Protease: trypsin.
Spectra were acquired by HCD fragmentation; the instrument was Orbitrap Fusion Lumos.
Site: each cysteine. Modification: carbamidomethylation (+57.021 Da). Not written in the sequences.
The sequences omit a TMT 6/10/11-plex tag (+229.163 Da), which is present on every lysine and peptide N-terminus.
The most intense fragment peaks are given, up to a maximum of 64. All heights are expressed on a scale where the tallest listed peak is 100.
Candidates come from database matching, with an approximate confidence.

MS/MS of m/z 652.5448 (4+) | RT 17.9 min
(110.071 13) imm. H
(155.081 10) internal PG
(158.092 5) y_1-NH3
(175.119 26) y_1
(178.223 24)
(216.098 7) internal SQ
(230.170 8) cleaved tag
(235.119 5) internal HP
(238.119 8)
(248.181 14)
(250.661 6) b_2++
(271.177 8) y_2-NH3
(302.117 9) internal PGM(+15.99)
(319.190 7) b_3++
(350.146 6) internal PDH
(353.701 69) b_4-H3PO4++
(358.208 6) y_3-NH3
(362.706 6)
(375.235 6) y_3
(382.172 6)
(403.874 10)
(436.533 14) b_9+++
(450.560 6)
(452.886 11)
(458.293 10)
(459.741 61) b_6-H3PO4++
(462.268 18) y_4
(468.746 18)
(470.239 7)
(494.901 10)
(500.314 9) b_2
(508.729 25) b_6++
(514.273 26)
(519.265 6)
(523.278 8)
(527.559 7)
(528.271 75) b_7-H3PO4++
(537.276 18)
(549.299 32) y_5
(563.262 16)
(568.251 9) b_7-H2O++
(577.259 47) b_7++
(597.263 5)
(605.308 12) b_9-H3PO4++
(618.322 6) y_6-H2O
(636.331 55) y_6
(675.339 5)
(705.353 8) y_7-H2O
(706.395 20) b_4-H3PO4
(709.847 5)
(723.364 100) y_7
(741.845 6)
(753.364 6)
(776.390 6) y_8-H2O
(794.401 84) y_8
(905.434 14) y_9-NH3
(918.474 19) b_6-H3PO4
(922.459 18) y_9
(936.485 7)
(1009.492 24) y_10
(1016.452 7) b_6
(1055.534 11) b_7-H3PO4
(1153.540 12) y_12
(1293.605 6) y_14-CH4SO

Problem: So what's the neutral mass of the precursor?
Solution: 2606.150 Da, i.e. (m/z − 1.00728) × 4.

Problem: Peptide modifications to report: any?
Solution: Yes, the peptide bears phosphorylation on S4 and oxidation on M10.

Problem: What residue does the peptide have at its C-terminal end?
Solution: R = arginine.

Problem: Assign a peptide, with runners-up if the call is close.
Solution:
1. NRHS(+79.97)PDHPGM(+15.99)GSSQASSSSSLR	99%

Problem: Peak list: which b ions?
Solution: b2, b3, b6, b7 and b9.

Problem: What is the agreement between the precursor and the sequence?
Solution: Expected m/z 652.5447; deviation +0.2 ppm.